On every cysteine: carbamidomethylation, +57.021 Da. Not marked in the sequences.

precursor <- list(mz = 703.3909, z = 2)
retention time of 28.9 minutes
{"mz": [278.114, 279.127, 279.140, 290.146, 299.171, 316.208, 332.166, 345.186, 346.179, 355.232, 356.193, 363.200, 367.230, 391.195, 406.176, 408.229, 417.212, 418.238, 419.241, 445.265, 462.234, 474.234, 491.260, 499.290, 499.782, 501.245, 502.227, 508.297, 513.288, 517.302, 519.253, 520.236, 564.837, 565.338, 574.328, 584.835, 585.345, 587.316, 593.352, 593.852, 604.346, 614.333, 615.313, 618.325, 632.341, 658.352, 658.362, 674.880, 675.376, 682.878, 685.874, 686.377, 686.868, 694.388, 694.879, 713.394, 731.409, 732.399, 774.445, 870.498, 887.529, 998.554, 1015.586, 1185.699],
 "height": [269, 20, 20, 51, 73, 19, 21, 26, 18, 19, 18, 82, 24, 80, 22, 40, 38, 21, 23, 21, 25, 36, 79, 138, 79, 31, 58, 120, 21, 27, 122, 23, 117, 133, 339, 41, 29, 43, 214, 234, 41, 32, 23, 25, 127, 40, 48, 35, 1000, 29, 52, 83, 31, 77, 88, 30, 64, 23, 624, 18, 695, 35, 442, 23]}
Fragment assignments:
| m/z | ion |
|---|---|
| 290.146 | y2 +DR |
| 418.238 | y3 +K |
| 517.302 | y4 +V |
| 574.328 | y5 +G |
| 675.376 | y6 +T |
| 774.445 | y7 +V |
| 887.529 | y8 +L |
| 1015.586 | y9 +Q |
| 508.297 | y9^2+ |
| 564.837 | y10^2+ +L |
| 1185.699 | y11 +G |
| 593.352 | y11^2+ |
| 674.880 | y12^2+ +Y |
| 278.114 | b3 +GYG |
| 391.195 | b4 +L |
| 519.253 | b5 +Q |
| 632.341 | b6 +L |
| 731.409 | b7 +V |
| 499.290 | y4-18 |
| 658.352 | y6-17 |
| 870.498 | y8-17 |
| 998.554 | y9-17 |
| 499.782 | y9-17^2+ |
| 584.835 | y11-17^2+ |
| 501.245 | b5-18 |
| 502.227 | b5-17 |
| 614.333 | b6-18 |
| 615.313 | b6-17 |
| 713.394 | b7-18 |
| 363.200 | a4 |
| 491.260 | a5 |
| 604.346 | a6 |
| 694.388 | precursor-18^2+ |
| 694.879 | precursor-17^2+ |
| 299.171 | int GLQ |
| 355.232 | int LQL |
| 462.234 | int YGLQ |
| 565.338 | y10^2+ isotope |
| 593.852 | y11^2+ isotope |
Call: GYGLQLVTGVKDR (confidence 0.99)
PTMs: none
Formula: C62H104N18O19
Precursor error: -3.7 ppm
Intensity explained: 88%
Backbone bonds with an ion: 11 of 12
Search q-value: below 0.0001
Observed mass: 1404.767 Da

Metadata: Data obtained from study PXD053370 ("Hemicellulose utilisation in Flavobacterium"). The sample material stems from Flavobacterium sp. F52. Experimental condition: strain: DSM2064 (UW101); material: whole cells; medium: minimal A medium with glucose. Proteins were subjected to digestion with trypsin. Measurements were performed with Orbitrap Fusion as the instrument.